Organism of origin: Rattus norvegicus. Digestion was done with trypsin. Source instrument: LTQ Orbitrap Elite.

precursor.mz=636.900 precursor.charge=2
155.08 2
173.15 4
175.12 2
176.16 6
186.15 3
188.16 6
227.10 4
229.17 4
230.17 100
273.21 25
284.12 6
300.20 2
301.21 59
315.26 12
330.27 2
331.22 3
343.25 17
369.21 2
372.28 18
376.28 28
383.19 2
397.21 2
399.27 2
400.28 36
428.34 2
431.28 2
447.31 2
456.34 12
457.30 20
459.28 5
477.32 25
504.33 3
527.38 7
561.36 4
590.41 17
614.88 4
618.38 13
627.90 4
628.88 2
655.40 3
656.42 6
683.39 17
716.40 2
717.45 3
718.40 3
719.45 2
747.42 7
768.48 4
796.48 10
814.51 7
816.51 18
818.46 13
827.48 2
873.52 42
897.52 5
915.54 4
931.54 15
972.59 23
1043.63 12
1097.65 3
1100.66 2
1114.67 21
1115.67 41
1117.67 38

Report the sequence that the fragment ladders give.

Precursor m/z 636.900 at 2+ works out to 1271.785 Da neutral mass.

Beginning at water plus a proton (19.018), read the y ions from the C-terminus:
y1 376.28: +357.26 = K(+229.16)
y2 477.32: +101.04 = T
y3 590.41: +113.09 = L/I
y4 719.45: +129.04 = E
y5 816.51: +97.06 = P
y6 873.52: +57.01 = G
y7 972.59: +99.07 = V
Intact peptide (MH+) less the final y ion: 300.20 = A with the terminal +229.16

The b ladder begins at 1.007 (a proton) and is read from the N-terminus:
b1 301.21: +300.20 = A with the terminal +229.16
b2 400.28: +99.07 = V
b3 457.30: +57.02 = G
b5 683.39: +226.09 = a gap, perhaps E + P
b6 796.48: +113.09 = L/I
b7 897.52: +101.04 = T
From the last b ion to the whole peptide (MH+ - H2O): 357.26 = K(+229.16)

(+229.16)-AVGPEITK(+229.16) matches; calculated mass 1271.785 Da. The masses do not tell L from I, so that choice is not read from the ladders.

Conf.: 99%
Annotation:
376.28 y1 +K(+229.16)
477.32 y2 +T
590.41 y3 +I
719.45 y4 +E
816.51 y5 +P
873.52 y6 +G
972.59 y7 +V
301.21 b1 +(+229.16)-A
400.28 b2 +V
457.30 b3 +G
683.39 b5 +PE
796.48 b6 +I
897.52 b7 +T
273.21 a1
372.28 a2
655.40 a5
768.48 a6
627.90 parent-H2O++
155.08 GP internal
227.10 PE internal
284.12 GPE internal
383.19 VGPE internal
397.21 GPEI internal
230.17 cleaved tag